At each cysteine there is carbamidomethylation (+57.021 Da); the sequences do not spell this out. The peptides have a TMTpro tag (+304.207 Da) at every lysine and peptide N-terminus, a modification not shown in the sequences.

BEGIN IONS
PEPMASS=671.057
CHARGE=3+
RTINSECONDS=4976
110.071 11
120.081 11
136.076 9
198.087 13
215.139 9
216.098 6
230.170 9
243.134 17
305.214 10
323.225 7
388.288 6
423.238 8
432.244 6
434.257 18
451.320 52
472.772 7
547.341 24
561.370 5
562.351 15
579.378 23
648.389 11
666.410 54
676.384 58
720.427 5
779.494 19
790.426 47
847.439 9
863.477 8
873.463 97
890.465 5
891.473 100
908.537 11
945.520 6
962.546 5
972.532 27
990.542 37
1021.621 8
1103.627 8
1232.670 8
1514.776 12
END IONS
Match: ELENTVLELSQK
Certainty: 0.99
Modifications: only the fixed ones | Formula: C76[13C]14H153N17[15N]4O29 | Calculated monoisotopic mass: 2010.1494 Da | Source protein: Golgin subfamily A member 4 (Golga4, Q5U4E6) | Location: 1025-1036 | Neutral mass: 2010.149 Da | Stretches of unproven order: none
Ion assignments: 198.09 -> internal NT-H2O; 215.14 -> internal LE-CO; 216.10 -> internal NT; 243.13 -> internal LE; 305.21 -> tag ion; 434.26 -> b1; 451.32 -> y1; 547.34 -> b2; 561.37 -> y2-H2O; 562.35 -> y2-NH3; 579.38 -> y2; 648.39 -> a3; 666.41 -> y3; 676.38 -> b3; 779.49 -> y4; 790.43 -> b4; 863.48 -> a5; 873.46 -> b5-H2O; 891.47 -> b5; 908.54 -> y5; 962.55 -> a6; 972.53 -> b6-H2O; 990.54 -> b6; 1021.62 -> y6; 1103.63 -> b7; 1232.67 -> b8

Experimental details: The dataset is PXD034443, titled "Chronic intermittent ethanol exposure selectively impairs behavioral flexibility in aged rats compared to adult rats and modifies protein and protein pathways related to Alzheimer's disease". The sample originates from Rattus norvegicus. Peptides were generated by digestion with trypsin. Mass spectrometer: Q Exactive HF.